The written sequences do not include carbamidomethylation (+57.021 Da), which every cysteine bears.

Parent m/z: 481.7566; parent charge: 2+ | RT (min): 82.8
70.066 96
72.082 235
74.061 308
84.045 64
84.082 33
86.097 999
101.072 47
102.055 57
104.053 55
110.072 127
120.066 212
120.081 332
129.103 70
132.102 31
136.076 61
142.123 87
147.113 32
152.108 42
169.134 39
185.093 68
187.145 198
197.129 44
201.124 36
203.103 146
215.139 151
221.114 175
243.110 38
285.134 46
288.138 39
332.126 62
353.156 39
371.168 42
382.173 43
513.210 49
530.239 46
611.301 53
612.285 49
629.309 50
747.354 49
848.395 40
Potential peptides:
#1 QNVGMVITT | 99%
Modified residues: none
Calculated mass: 961.4903 Da
Intensity explained: 70%
Precursor neutral mass: 961.499 Da
Residues the ladder does not order: Q1-N2, V3-M5
Ions assigned:
72.082 Imm-V
74.061 Imm-T
84.045 Imm-Q-17
86.097 Imm-L/I
101.072 a1
102.055 y1-18
104.053 Imm-M
120.066 y1
187.145 internal IT-28
197.129 internal IT-18
203.103 y2-18
215.139 internal IT
221.114 y2
243.110 b2
288.138 internal VGM
382.173 b4-17
513.210 b5-17
530.239 b5
611.301 b6-18
612.285 b6-17
629.309 b6

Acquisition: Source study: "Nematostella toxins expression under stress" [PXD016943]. Sample origin: Nematostella vectensis. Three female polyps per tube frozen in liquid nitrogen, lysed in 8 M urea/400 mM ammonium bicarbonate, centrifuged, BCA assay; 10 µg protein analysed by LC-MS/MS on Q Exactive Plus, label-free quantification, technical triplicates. Conditions of this sample: material: whole polyps (3 females pooled); strain: North Carolina population; treatment: control (20 °C, normal conditions). Digestion protease: trypsin. MS2 fragmentation method: HCD.